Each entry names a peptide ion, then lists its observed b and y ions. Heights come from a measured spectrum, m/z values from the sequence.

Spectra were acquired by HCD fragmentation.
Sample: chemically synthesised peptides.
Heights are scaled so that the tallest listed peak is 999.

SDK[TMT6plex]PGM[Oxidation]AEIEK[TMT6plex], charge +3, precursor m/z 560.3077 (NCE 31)
203.066 (rel. int. 20) = b(2)
280.666 (rel. int. 20) = b(3) 2+
309.705 (rel. int. 50) = y(3) 2+
329.192 (rel. int. 10) = b(4) 2+
357.703 (rel. int. 70) = b(5) 2+
376.276 (rel. int. 470) = y(1)
431.221 (rel. int. 230) = b(6) 2+
466.739 (rel. int. 220) = b(7) 2+
483.262 (rel. int. 30) = y(6) 2+
505.318 (rel. int. 999) = y(2)
531.260 (rel. int. 350) = b(8) 2+
587.802 (rel. int. 80) = b(9) 2+
618.402 (rel. int. 869) = y(3)
714.398 (rel. int. 90) = b(5)
747.445 (rel. int. 380) = y(4)
818.482 (rel. int. 370) = y(5)
861.434 (rel. int. 70) = b(6)
932.471 (rel. int. 40) = b(7)
965.518 (rel. int. 20) = y(6)
1022.539 (rel. int. 40) = y(7)
1061.513 (rel. int. 70) = b(8)

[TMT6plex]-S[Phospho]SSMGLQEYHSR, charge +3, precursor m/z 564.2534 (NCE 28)
175.119 (rel. int. 140) = y(1)
200.109 (rel. int. 100) = y(3) 2+
262.151 (rel. int. 260) = y(2)
281.640 (rel. int. 160) = y(4) 2+
346.162 (rel. int. 80) = y(5) 2+
397.169 (rel. int. 60) = b(1)
399.210 (rel. int. 400) = y(3)
410.191 (rel. int. 180) = y(6) 2+
466.733 (rel. int. 110) = y(7) 2+
484.201 (rel. int. 20) = b(2)
495.244 (rel. int. 140) = y(8) 2+
560.764 (rel. int. 60) = y(9) 2+
562.273 (rel. int. 699) = y(4)
571.233 (rel. int. 250) = b(3)
647.796 (rel. int. 20) = y(11) 2+
691.316 (rel. int. 799) = y(5)
702.273 (rel. int. 130) = b(4)
715.305 (rel. int. 30) = b(10) 2+
759.295 (rel. int. 999) = b(5)
819.374 (rel. int. 559) = y(6)
872.379 (rel. int. 330) = b(6)
932.458 (rel. int. 40) = y(7)
989.480 (rel. int. 90) = y(8)
1000.437 (rel. int. 50) = b(7)
1129.480 (rel. int. 60) = b(8)
1292.543 (rel. int. 20) = b(9)

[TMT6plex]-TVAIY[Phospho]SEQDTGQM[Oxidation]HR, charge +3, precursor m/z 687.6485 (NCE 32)
175.119 (rel. int. 230) = y(1)
312.178 (rel. int. 200) = y(2)
322.650 (rel. int. 90) = y(5) 2+
331.218 (rel. int. 60) = b(1)
373.174 (rel. int. 370) = y(6) 2+
430.286 (rel. int. 240) = b(2)
430.688 (rel. int. 110) = y(7) 2+
459.213 (rel. int. 130) = y(3)
494.717 (rel. int. 80) = y(8) 2+
501.323 (rel. int. 619) = b(3)
559.238 (rel. int. 50) = y(9) 2+
587.272 (rel. int. 60) = y(4)
602.754 (rel. int. 70) = y(10) 2+
614.407 (rel. int. 999) = b(4)
644.293 (rel. int. 290) = y(5)
724.269 (rel. int. 40) = y(11) 2+
745.341 (rel. int. 240) = y(6)
857.437 (rel. int. 440) = b(5)
860.368 (rel. int. 310) = y(7)
944.469 (rel. int. 180) = b(6)
988.427 (rel. int. 140) = y(8)
1073.512 (rel. int. 250) = b(7)
1201.570 (rel. int. 60) = b(8)
1204.501 (rel. int. 40) = y(10)
1316.597 (rel. int. 90) = b(9)

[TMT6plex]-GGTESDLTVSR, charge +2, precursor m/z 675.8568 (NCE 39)
175.119 (rel. int. 509) = y(1)
262.151 (rel. int. 130) = y(2)
287.192 (rel. int. 120) = b(1)
361.219 (rel. int. 60) = y(3)
445.261 (rel. int. 100) = b(3)
462.267 (rel. int. 90) = y(4)
574.303 (rel. int. 200) = b(4)
575.351 (rel. int. 979) = y(5)
661.335 (rel. int. 120) = b(5)
690.378 (rel. int. 40) = y(6)
776.362 (rel. int. 999) = b(6)
889.446 (rel. int. 180) = b(7)
906.453 (rel. int. 40) = y(8)
990.494 (rel. int. 210) = b(8)
1007.500 (rel. int. 30) = y(9)
1064.522 (rel. int. 60) = y(10)
1089.562 (rel. int. 50) = b(9)
1176.595 (rel. int. 100) = b(10)

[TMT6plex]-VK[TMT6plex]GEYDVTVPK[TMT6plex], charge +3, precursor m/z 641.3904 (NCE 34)
237.168 (rel. int. 90) = y(2) 2+
329.239 (rel. int. 30) = b(1)
343.752 (rel. int. 20) = b(2) 2+
372.263 (rel. int. 20) = b(3) 2+
376.276 (rel. int. 110) = y(1)
436.784 (rel. int. 160) = b(4) 2+
473.328 (rel. int. 999) = y(2)
518.316 (rel. int. 70) = b(5) 2+
572.397 (rel. int. 100) = y(3)
575.829 (rel. int. 979) = b(6) 2+
625.363 (rel. int. 310) = b(7) 2+
673.445 (rel. int. 140) = y(4)
675.887 (rel. int. 470) = b(8) 2+
725.421 (rel. int. 190) = b(9) 2+
772.513 (rel. int. 100) = y(5)
797.466 (rel. int. 40) = y(10) 2+
872.561 (rel. int. 10) = b(4)
887.540 (rel. int. 20) = y(6)
1050.603 (rel. int. 10) = y(7)
1150.651 (rel. int. 30) = b(6)
1249.719 (rel. int. 10) = b(7)
1350.767 (rel. int. 20) = b(8)
1449.835 (rel. int. 20) = b(9)

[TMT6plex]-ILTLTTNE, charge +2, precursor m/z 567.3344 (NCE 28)
148.060 (rel. int. 150) = y(1)
262.103 (rel. int. 559) = y(2)
343.254 (rel. int. 70) = b(1)
363.151 (rel. int. 170) = y(3)
456.338 (rel. int. 150) = b(2)
464.199 (rel. int. 50) = y(4)
557.386 (rel. int. 460) = b(3)
670.470 (rel. int. 999) = b(4)
771.518 (rel. int. 909) = b(5)
872.565 (rel. int. 340) = b(6)
986.608 (rel. int. 70) = b(7)

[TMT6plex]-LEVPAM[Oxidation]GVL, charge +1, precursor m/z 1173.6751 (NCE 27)
343.254 (rel. int. 60) = b(1)
435.227 (rel. int. 10) = y(4)
472.297 (rel. int. 280) = b(2)
571.365 (rel. int. 999) = b(3)
603.317 (rel. int. 330) = y(6)
668.418 (rel. int. 40) = b(4)
702.385 (rel. int. 40) = y(7)
739.455 (rel. int. 110) = b(5)
831.428 (rel. int. 10) = y(8)
886.491 (rel. int. 100) = b(6)
943.512 (rel. int. 50) = b(7)
1042.580 (rel. int. 170) = b(8)

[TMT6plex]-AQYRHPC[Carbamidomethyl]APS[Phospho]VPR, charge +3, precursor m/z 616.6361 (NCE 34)
175.119 (rel. int. 809) = y(1)
272.172 (rel. int. 779) = y(2)
301.207 (rel. int. 210) = b(1)
371.240 (rel. int. 360) = y(3)
374.719 (rel. int. 999) = b(4) 2+
443.248 (rel. int. 619) = b(5) 2+
571.790 (rel. int. 480) = b(7) 2+
592.329 (rel. int. 150) = b(3)
607.309 (rel. int. 659) = b(8) 2+
748.430 (rel. int. 350) = b(4)
885.489 (rel. int. 220) = b(5)